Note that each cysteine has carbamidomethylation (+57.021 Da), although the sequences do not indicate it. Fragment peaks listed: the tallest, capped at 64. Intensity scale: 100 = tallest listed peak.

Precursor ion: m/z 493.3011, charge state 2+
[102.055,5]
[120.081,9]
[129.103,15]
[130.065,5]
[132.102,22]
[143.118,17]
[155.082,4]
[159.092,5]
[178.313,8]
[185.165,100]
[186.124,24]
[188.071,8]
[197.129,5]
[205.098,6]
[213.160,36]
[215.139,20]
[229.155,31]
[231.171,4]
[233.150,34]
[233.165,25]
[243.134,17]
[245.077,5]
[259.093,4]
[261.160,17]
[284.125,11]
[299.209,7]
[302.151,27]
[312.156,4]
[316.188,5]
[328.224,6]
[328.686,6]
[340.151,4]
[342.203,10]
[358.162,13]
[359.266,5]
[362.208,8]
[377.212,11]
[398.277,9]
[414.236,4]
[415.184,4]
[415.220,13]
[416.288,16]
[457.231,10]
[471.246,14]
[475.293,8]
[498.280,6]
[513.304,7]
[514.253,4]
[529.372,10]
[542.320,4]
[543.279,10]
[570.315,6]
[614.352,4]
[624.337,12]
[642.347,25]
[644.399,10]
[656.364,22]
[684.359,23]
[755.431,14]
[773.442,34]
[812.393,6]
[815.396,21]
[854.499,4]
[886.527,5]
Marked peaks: y1+ = 132.102, y2+ = 231.171, y3+ = 359.266, y4+ = 416.288, y5+ = 529.372, y6+ = 644.399, y7+ = 773.442, y8+ = 886.527, b2+ = 213.160, b3+ = 342.203, b4+ = 457.231, b5+ = 570.315, b7+ = 755.431, b8+ = 854.499, y4-H2O+ = 398.277, a2+ = 185.165, a5+ = 542.320, internal IGK = 299.209, internal IED-H2O = 340.151, internal IED = 358.162, internal DIGK = 414.236, internal EDIG = 415.184, internal IEDI = 471.246, imm(E) = 102.055
Best hit: VIEDIGKVL
Assignment confidence: 99%
PTMs: none; Formula: C45H80N10O14; Precursor error: +2.1 ppm; Bonds covered: 8 of 8; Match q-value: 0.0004; Protein match: Vascular cell adhesion protein 1 (VCAM1, P19320); Peptide ends: one end was not made by the enzyme; Residues whose order the peaks leave open: none

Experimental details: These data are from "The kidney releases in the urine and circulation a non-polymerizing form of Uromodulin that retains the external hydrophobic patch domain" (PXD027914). Material from Homo sapiens was analysed. Recorded for this sample: method: Orbitrap Fusion Lumos, chymotrypsin digest, EThcD. The digest was prepared with chymotrypsin. The peptide ions were fragmented by HCD.